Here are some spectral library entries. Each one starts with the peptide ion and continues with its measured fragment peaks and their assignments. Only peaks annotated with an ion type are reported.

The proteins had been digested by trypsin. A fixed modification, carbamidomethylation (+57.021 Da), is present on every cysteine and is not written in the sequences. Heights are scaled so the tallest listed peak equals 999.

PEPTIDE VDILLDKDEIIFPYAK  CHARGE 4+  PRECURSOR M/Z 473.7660
1041.551:458 (b9+)
625.329:195 (y5+)
478.264:999 (y4+)
441.270:119 (b4+)
381.214:153 (y3+)
332.161:159 (internal PYA)
328.187:184 (b3+)
218.150:411 (y2+)
147.113:84 (y1+)
136.075:207 (Imm-Y)
How sure: 0.99